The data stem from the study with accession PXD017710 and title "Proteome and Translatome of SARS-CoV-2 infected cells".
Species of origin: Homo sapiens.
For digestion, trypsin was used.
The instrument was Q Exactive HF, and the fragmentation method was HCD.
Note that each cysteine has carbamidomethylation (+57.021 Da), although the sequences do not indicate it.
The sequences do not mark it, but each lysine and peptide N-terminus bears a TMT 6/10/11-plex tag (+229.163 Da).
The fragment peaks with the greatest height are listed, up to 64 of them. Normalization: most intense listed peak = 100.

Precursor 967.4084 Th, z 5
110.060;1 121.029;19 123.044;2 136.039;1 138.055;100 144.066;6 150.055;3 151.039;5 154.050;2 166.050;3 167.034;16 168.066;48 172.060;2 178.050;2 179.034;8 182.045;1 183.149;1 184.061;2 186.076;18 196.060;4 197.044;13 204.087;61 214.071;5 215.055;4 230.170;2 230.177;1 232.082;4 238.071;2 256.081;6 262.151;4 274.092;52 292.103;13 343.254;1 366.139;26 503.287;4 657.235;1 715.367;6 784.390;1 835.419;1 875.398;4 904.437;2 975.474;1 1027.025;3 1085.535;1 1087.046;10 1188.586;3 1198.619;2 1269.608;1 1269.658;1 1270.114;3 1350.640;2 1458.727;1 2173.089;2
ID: LCPDCPLLAPLN[Glycan:HexNAc5Hex6NeuAc3]DSR with an M+2 precursor
Confidence: 90%
PTMs: an N-glycan of composition HexNAc5Hex6NeuAc3 on N12; Cleavages seen: 8 of 14; Protein's organism: Bos taurus; Observed mass: 4832.006 Da (M+2 peak)
Fragment matches: {"138.055": "HexNAc fragment", "204.087": "HexNAc", "274.092": "NeuAc-H2O", "168.066": "HexNAc-2H2O", "366.139": "HexHexNAc", "186.076": "HexNAc-H2O", "292.103": "NeuAc", "1087.046": "Y1^2", "144.066": "HexNAc fragment", "715.367": "b4", "262.151": "y2", "875.398": "b5", "503.287": "b2", "1270.114": "Y3^2 iso1", "1188.586": "Y2^2", "230.170": "intact tag", "2173.089": "Y1", "1198.619": "b8", "1350.640": "Y4^2", "1085.535": "b7", "1269.658": "b9", "657.235": "HexHexNAcNeuAc", "343.254": "b1", "1269.608": "Y3^2"}